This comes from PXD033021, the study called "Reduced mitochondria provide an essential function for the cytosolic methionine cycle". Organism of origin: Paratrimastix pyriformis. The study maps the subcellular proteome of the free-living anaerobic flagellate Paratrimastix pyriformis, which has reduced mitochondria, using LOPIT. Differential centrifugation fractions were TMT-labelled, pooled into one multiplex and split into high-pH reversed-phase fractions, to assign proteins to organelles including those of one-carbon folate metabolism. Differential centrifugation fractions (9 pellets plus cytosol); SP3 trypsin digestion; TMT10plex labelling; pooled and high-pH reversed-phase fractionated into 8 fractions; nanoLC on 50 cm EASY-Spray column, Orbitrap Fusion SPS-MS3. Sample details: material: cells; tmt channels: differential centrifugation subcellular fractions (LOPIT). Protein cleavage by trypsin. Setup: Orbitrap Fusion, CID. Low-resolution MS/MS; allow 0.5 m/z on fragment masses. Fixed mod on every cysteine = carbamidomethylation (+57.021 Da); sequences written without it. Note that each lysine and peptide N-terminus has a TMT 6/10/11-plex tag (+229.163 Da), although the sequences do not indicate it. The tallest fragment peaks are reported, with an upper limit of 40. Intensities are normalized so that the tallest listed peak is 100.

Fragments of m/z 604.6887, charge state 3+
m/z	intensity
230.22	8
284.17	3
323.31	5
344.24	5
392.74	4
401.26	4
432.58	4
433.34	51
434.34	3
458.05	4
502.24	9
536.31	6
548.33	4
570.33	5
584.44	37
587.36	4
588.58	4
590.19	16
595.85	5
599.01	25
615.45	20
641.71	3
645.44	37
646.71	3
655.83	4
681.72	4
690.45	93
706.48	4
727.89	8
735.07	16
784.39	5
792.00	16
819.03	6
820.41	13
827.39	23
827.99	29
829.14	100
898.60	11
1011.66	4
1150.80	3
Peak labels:
433.34  y2
548.33  y3
645.44  y4
323.31  y4(2+)
458.05  y6(2+)
655.83  y9(2+)
706.48  y10(2+)
735.07  y11(2+)
344.24  b1
401.26  b2
502.24  b3
615.45  b4
898.60  b6
1011.66  b7
584.44  b8(2+)
690.45  b10(2+)
599.01  prec-H2O(3+)
434.34  y2+i
Match: NGTLPWLRPDGK (0.99)
Mods: only the fixed ones; Formula: C77[13C]8H136N20[15N]2O21; Monoisotopic mass: 1811.0459 Da; Explained intensity: 55%; Observed mass: 1811.044 Da